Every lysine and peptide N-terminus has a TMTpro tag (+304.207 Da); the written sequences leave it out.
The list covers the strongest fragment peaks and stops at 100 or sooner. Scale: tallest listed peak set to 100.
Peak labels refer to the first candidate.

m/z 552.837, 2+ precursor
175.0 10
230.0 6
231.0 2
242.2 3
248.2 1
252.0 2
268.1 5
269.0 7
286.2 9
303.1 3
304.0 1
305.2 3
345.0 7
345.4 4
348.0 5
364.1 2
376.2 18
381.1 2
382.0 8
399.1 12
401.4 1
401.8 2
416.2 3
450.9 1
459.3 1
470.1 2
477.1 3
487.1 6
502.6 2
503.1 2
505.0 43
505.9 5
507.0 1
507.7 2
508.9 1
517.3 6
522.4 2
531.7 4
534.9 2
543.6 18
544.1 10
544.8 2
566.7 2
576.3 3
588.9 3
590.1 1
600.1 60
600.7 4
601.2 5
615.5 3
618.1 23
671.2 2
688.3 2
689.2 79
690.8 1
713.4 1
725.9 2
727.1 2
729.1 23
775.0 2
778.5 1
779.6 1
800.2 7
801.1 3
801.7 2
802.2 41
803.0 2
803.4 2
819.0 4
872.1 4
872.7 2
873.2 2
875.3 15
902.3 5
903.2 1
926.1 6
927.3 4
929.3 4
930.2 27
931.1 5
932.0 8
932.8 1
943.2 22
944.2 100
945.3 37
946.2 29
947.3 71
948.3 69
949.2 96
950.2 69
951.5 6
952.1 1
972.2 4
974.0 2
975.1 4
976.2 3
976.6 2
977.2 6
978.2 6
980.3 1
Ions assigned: 175.0 is y1 +R | 303.1 is y2 +Q | 600.1 is y5 +LAL | 729.1 is y6 +E | 376.2 is b1 +A | 505.0 is b2 +E | 618.1 is b3 +L | 689.2 is b4 +A | 802.2 is b5 +L | 930.2 is b6 +Q | 399.1 is y3-NH3 | 671.2 is b4-H2O | 348.0 is a1 | 477.1 is a2 | 543.6 is p-H2O^2 | 505.9 is b2 iso1 | 931.1 is b6 iso1
ID: AELALQR (confidence 0.99)
Chemical formula: C42[13C]7H86N12[15N]2O14
Theoretical neutral mass: 1103.6623 Da
Backbone bonds with an ion: 6 of 6
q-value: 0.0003
Neutral mass: 1103.659 Da
Stretches of unproven order: none

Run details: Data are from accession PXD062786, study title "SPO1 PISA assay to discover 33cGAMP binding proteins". The sample derives from Bacillus phage SPO1. The study asks which proteins in Bacillus phage SPO1-infected cell lysate bind the bacterial immune signal 3′3′-cGAMP, as part of discovering the anti-CBASS protein Acb4. Lysates were incubated with buffer, 3′3′-cGAMP or 3′3′-cGG, heated across a temperature gradient, and the soluble proteins were compared by TMT-multiplexed proteome integral solubility alteration (PISA) proteomics. Peptides were generated by digestion with trypsin. The instrument in this experiment was Orbitrap Eclipse; ions were fragmented by CID. Fragments were measured at unit resolution, so match them within 0.5 m/z.